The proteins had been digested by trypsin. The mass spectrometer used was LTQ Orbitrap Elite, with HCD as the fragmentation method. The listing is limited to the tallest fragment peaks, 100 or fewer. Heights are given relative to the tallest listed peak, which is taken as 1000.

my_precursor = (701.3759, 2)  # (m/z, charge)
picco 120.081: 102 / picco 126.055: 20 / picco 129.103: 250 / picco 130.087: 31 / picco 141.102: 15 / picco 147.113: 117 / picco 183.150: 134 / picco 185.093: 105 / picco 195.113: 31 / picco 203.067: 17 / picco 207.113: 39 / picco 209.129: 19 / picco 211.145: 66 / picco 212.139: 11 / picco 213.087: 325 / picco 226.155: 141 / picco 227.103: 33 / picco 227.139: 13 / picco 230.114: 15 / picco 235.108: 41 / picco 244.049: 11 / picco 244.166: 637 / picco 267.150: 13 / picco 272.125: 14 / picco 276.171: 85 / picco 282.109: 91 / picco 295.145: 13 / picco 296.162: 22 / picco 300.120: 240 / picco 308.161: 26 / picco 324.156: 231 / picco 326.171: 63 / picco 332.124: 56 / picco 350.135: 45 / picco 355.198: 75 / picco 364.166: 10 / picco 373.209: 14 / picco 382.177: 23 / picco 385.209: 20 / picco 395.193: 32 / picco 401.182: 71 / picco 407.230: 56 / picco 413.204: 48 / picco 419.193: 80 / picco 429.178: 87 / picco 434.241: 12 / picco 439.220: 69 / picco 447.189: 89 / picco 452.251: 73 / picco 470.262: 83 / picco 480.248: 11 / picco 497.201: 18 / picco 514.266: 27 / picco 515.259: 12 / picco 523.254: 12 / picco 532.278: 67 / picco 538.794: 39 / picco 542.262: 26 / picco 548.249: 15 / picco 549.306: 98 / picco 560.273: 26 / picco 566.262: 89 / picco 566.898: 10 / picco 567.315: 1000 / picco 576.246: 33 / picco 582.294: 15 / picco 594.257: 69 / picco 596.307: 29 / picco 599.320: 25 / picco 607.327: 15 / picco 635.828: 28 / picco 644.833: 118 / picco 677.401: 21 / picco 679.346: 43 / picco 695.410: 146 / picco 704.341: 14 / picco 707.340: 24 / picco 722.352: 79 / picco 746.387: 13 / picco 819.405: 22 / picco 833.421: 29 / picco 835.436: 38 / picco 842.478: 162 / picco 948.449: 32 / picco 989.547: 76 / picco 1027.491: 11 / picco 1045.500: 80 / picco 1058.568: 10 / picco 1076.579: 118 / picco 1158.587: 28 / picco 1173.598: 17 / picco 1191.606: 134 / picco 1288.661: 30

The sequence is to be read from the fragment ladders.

The precursor at m/z 701.3759 with charge 2+ has a neutral mass of 1400.737 Da.

Stepping through the y ions from the C-terminus, beginning from water plus a proton (19.018):
y1 147.113: +128.095 = K
y2 244.166: +97.053 = P
y3 373.209: +129.043 = E
y4 470.262: +97.053 = P
y5 567.315: +97.053 = P
y6 695.410: +128.095 = K
y7 842.478: +147.068 = F
y8 989.547: +147.069 = F
y9 1076.579: +87.032 = S
y10 1191.606: +115.027 = D
y11 1288.661: +97.055 = P
From the last y ion to the whole peptide (MH+): 113.08 = L/I

b ladder, read from the N-terminal end, beginning with a proton (1.007):
b2 211.145: +210.138 = a mass that would fit L/I + P
b3 326.171: +115.026 = D
b4 413.204: +87.033 = S
b5 560.273: +147.069 = F
b6 707.340: +147.067 = F
b7 835.436: +128.096 = K
b(n) 1158.587: +323.151 = a mass that would fit H + W
How far from the last b ion to MH+ minus water? 225.15 = a mass that would fit K + P

The spectrum is assigned to LPDSFFKPPEPK, calculated mass 1400.734 Da. The steps do not tell L from I, so the letters chosen there are not shown by the ladders.

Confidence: near certain
Assigned peaks: {"147.11": "y1 +K", "244.17": "y2 +P", "373.21": "y3 +E", "470.26": "y4 +P", "567.32": "y5 +P", "695.41": "y6 +K", "842.48": "y7 +F", "989.55": "y8 +F", "1076.58": "y9 +S", "538.79": "y9^2", "1191.61": "y10 +D", "596.31": "y10^2", "1288.66": "y11 +P", "644.83": "y11^2", "211.15": "b2 +LP", "326.17": "b3 +D", "413.20": "b4 +S", "560.27": "b5 +F", "707.34": "b6 +F", "835.44": "b7 +K", "1158.59": "b10 +PPE", "129.10": "y1-18", "130.09": "y1-17", "226.16": "y2-18", "227.14": "y2-17", "355.20": "y3-18", "452.25": "y4-18", "549.31": "y5-18", "677.40": "y6-18", "1058.57": "y9-18", "1173.60": "y10-18", "635.83": "y11-18^2", "308.16": "b3-18", "395.19": "b4-18", "542.26": "b5-18", "183.15": "a2", "385.21": "a4", "532.28": "a5", "679.35": "a6", "185.09": "internal PD-28", "195.11": "internal PP", "203.07": "internal DS", "207.11": "internal SF-28", "213.09": "internal PD", "227.10": "internal PE", "235.11": "internal SF", "267.15": "internal FF-28", "276.17": "internal FK", "282.11": "internal PDS-18", "295.15": "internal FF", "300.12": "internal PDS", "324.16": "internal PPE", "332.12": "internal DSF-18", "350.14": "internal DSF", "364.17": "internal SFF-18", "382.18": "internal SFF", "447.19": "internal PDSF", "497.20": "internal DSFF", "594.26": "internal PDSFF", "722.35": "internal PDSFFK", "120.08": "imm. F"}